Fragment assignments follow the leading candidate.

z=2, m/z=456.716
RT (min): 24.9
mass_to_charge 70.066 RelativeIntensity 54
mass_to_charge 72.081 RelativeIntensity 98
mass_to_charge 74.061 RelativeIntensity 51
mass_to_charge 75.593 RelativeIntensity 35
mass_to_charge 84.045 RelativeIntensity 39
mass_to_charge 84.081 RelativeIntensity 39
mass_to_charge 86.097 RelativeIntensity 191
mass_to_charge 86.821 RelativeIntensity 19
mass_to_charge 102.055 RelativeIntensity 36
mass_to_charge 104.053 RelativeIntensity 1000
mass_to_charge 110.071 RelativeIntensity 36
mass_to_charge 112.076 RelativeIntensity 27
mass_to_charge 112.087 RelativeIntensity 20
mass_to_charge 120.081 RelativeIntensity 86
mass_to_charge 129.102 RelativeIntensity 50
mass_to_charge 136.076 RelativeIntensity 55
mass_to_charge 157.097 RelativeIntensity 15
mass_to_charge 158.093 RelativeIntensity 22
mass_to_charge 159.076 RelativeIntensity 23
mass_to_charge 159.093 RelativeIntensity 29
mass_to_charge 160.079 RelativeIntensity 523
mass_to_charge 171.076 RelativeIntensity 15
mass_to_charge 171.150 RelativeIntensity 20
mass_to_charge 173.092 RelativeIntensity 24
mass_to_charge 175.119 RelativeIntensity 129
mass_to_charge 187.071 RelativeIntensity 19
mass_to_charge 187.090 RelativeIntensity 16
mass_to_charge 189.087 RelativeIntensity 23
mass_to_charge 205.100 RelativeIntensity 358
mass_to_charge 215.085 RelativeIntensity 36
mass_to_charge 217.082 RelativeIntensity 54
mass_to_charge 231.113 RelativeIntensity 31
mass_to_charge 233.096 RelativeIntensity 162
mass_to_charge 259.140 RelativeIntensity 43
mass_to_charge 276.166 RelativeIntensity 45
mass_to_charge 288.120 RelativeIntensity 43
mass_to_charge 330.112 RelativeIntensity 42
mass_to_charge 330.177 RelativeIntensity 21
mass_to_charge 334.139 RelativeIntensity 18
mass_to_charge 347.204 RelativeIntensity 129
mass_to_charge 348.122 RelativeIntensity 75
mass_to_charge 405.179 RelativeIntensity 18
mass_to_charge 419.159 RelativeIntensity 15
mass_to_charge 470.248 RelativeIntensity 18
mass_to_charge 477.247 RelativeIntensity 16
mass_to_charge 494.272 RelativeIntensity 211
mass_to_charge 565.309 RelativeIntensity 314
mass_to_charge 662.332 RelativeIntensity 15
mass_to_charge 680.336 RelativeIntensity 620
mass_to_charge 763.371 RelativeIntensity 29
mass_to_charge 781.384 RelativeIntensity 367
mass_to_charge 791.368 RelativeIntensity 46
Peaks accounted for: 175.119 [y(1)]; 276.166 [y(2)]; 347.204 [y(3)]; 494.272 [y(4)]; 565.309 [y(5)]; 680.336 [y(6)]; 781.384 [y(7)]; 233.096 [b(2)]; 348.122 [b(3)]; 419.159 [b(4)]; 158.093 [y(1)-NH3]; 259.140 [y(2)-NH3]; 330.177 [y(3)-NH3]; 477.247 [y(4)-NH3]; 763.371 [y(7)-H2O]; 215.085 [b(2)-H2O]; 330.112 [b(3)-H2O]; 205.100 [a(2)]; 159.076 [DA-CO internal]; 173.092 [AT internal]; 187.071 [DA internal]; 189.087 [TD-CO internal]; 217.082 [TD internal]; 288.120 [TDA internal]; 334.139 [DAF internal]; 405.179 [DAFA internal]; 74.061 [T immonium]; 104.053 [M immonium]; 112.087 [R-NH3 immonium]; 120.081 [F immonium]
Top candidate: MTDAFATR
Confidence in the match: 99%
Modifications: none | Elemental formula: C38H61N11O13S | Monoisotopic mass: 911.4171 Da | Cleavages seen: 7 of 7 | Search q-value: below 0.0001 | Source protein: DUF481 domain-containing protein (Pden_1551, A1B2A7) | Order taken from the database: none

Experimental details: The material is from Paracoccus denitrificans SD1. Conditions of this sample: material: cells. Proteolysis: trypsin. MS/MS on Orbitrap Exploris 480, fragmentation by HCD.